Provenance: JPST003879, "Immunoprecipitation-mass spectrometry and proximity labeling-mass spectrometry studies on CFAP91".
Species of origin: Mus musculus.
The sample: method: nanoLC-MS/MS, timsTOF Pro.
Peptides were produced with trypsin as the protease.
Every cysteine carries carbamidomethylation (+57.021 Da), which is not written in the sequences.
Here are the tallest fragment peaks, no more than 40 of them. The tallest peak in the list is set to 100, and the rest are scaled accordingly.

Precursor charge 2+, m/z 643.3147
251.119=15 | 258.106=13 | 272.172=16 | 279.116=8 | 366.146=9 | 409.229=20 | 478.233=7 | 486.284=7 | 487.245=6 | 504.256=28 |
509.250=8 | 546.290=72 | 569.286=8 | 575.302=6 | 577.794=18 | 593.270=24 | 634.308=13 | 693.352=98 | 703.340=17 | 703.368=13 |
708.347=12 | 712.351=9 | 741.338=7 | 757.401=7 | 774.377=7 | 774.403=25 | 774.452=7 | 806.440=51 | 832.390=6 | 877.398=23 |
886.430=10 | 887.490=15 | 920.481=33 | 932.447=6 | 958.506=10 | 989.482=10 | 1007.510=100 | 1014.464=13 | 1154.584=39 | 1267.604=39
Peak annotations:
m/z 272.17: y2
m/z 409.23: y3
m/z 546.29: y4
m/z 693.35: y5
m/z 806.44: y6
m/z 920.48: y7
m/z 1007.51: y8
m/z 504.26: y8++
m/z 1154.58: y9
m/z 577.79: y9++
m/z 279.12: b2
m/z 366.15: b3
m/z 593.27: b5
m/z 877.40: b7
m/z 1014.46: b8
m/z 569.29: y9-NH3++
m/z 251.12: a2
m/z 634.31: precursor-H2O++
Top hit: MFSNLFHHPR, 99%
Mods: none; Backbone bonds with an ion: 8 of 9; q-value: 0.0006; Species: Mus musculus; Order not shown by the fragments: P9-R10